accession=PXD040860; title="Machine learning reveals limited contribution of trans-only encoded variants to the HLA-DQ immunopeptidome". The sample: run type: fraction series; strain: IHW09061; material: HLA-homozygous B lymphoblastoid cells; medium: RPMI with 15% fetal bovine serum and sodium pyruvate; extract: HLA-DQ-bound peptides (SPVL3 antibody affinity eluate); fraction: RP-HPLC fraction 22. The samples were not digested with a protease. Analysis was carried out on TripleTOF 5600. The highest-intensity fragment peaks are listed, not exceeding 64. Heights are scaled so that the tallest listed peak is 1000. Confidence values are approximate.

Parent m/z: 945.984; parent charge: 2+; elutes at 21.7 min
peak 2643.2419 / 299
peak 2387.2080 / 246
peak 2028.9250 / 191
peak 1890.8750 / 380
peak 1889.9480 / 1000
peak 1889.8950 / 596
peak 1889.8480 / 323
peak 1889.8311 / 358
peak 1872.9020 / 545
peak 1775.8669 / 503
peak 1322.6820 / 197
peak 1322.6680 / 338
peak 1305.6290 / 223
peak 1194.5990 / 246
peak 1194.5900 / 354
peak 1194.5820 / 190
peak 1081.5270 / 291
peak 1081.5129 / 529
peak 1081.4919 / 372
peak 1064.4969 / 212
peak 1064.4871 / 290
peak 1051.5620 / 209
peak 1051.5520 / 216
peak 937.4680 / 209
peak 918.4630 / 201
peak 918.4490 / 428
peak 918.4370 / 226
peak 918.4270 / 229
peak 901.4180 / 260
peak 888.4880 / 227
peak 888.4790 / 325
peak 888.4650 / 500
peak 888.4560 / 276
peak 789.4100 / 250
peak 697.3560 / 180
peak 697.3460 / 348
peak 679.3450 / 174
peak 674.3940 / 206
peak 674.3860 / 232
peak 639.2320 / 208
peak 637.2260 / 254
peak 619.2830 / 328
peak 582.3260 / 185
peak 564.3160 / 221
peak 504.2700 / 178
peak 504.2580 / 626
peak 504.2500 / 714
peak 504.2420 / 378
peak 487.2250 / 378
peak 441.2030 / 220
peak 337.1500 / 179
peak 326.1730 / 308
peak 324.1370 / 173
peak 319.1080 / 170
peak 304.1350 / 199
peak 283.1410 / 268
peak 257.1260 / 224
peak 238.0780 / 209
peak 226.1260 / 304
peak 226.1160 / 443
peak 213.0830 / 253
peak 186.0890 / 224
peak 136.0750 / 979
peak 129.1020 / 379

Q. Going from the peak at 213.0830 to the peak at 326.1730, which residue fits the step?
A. A difference of 113.0900 is observed; it matches leucine or isoleucine (L/I), residue mass 113.0841.

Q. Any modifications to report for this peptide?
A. No, nothing to report.

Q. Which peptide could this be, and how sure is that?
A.
* DPLDKQLYWIDSRQN | 0.99

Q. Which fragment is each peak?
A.
mz,ion
136.08,imm(Y)
213.08,b2
326.17,b3
441.20,b4
487.23,y4-NH3
504.25,y4
582.33,int PLDKQ
619.28,y5
679.35,b6-H2O
697.36,b6
888.46,y14(2+)
901.42,y7-NH3
918.44,y7
937.47,parent-NH3(2+)
1064.49,y8-NH3
1081.51,y8
1194.59,y9
1305.63,y10-NH3
1322.67,y10
1775.87,y14

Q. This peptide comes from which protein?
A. Low-density lipoprotein receptor-related protein 6 (LRP6, O75581), residues 973 to 987.